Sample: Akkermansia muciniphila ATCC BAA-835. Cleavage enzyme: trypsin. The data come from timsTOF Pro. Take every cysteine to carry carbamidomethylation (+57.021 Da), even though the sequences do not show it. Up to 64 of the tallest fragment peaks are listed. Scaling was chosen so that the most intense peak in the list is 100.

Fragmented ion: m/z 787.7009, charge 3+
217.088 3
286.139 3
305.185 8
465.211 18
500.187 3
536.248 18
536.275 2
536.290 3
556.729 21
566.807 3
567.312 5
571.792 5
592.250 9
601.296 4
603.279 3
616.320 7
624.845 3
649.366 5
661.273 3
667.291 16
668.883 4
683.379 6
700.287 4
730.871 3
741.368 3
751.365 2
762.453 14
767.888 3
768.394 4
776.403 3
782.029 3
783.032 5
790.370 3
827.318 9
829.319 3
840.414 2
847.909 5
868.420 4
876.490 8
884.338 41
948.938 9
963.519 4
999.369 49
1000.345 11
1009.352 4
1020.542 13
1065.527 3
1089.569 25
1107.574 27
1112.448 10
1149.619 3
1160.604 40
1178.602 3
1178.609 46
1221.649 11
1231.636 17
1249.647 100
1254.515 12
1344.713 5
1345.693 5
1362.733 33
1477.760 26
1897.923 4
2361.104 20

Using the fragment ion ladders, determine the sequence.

The precursor, m/z 787.7009 with charge state 3+, has neutral mass 2360.081 Da.

Series: y; read from: C-terminus; start: water plus a proton (19.018):
y(n) 305.185: +286.167 = a stretch of undetermined residues
y(n) 465.211: +160.026 = C(+57.02)
y(n) 536.248: +71.037 = A
y(n) 667.291: +131.043 = M
y(n) 827.318: +160.027 = C(+57.02)
y(n) 884.338: +57.020 = G
y(n) 999.369: +115.031 = D
y(n) 1112.448: +113.079 = L/I
y(n) 1254.515: +142.067 = perhaps A + A
Difference between MH+ and the last y ion: 1106.57 = a stretch of undetermined residues

The b series goes from the N-terminus, and its starting value is a proton (1.007):
b(n) 286.139: +285.132 = a gap consistent with E + R, or V + W
b(n) 649.366: +363.227 = a stretch of undetermined residues
b(n) 762.453: +113.087 = L/I
b(n) 876.490: +114.037 = N
b(n) 963.519: +87.029 = S
b(n) 1020.542: +57.023 = G
b(n) 1107.574: +87.032 = S
b(n) 1178.609: +71.035 = A
b(n) 1249.647: +71.038 = A
b(n) 1362.733: +113.086 = L/I
b(n) 1477.760: +115.027 = D

That gives {285.132}{363.227}LNSGSAALDGCMAC{286.167}; these steps do not settle the rest. Read L as L or I.

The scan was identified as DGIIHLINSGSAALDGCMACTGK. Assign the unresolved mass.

DGI weighs 285.132, for the gap of 285.132.
IHL weighs 363.227, for the gap of 363.227.
TGK weighs 286.164, for the gap of 286.167.
Peptide mass: 2360.092 Da (calculated).

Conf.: very strong, 99%
Fragment ions: b3 (286.14), y3 (305.19), y4 (465.21), y9++ (500.19), y5 (536.25), y10++ (556.73), y11++ (592.25), b13-H2O++ (616.32), b6 (649.37), y6 (667.29), b15-NH3++ (730.87), b7 (762.45), b16++ (767.89), b16++ isotope (768.39), precursor-NH3+++ (782.03), y7 (827.32), b17++ (847.91), b8 (876.49), y8 (884.34), b19++ (948.94), b9 (963.52), y9 (999.37), b10 (1020.54), b11-H2O (1089.57), b11 (1107.57), y10 (1112.45), b12-H2O (1160.60), b12 (1178.61), a13 (1221.65), b13-H2O (1231.64), b13 (1249.65), y12 (1254.52), b14-H2O (1344.71), b14-NH3 (1345.69), b14 (1362.73), b15 (1477.76), precursor (2361.10)